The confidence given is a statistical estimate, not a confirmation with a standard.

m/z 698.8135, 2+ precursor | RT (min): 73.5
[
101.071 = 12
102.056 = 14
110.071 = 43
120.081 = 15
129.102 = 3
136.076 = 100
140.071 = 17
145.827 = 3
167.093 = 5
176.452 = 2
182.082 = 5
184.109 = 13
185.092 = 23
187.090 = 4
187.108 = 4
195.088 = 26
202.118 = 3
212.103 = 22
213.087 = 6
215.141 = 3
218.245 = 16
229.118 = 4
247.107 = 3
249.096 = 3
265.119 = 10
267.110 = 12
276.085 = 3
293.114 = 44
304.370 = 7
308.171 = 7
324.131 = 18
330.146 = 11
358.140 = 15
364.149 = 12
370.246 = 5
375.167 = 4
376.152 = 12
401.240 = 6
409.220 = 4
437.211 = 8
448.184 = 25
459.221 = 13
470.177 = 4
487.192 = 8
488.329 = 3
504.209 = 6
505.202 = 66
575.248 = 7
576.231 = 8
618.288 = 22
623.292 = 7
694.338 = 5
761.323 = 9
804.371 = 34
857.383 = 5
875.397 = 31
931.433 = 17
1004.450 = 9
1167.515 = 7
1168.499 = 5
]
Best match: QTYEAWLGHEY (almost certain)
Mods: none
Formula: C65H85N15O20
Calculated monoisotopic mass: 1395.6095 Da
Matched intensity: 70%
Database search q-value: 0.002
Protein match: Melanotransferrin (MELTF, P08582)
Protein positions: 338-348
Organism: Homo sapiens
Order not shown by the fragments: Q1-T2, E4-A5, H9-E10
Peak identities:
* 101.07 = a1
* 102.06 = E immonium
* 110.07 = H immonium
* 136.08 = Y immonium
* 167.09 = internal GH-CO
* 182.08 = y1
* 195.09 = internal GH
* 202.12 = a2
* 212.10 = b2-H2O
* 213.09 = b2-NH3
* 247.11 = internal TY-H2O
* 265.12 = internal TY
* 267.11 = internal HE
* 293.11 = y2-H2O
* 308.17 = internal LGH
* 324.13 = internal GHE
* 364.15 = internal YEA
* 375.17 = b3-H2O
* 376.15 = b3-NH3
* 448.18 = y3
* 487.19 = y4-H2O
* 504.21 = b4-H2O
* 505.20 = y4
* 575.25 = b5-H2O
* 576.23 = b5-NH3
* 618.29 = y5
* 761.32 = b6-H2O
* 804.37 = y6
* 931.43 = b8-H2O
* 1004.45 = y8
* 1167.52 = y9

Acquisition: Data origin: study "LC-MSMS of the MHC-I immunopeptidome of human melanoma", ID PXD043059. The sample material stems from Homo sapiens. Sample details: extract: MHC class I immunoprecipitated peptides. The peptides under study were measured in the absence of a protease digestion step. Analysis was carried out on orbitrap.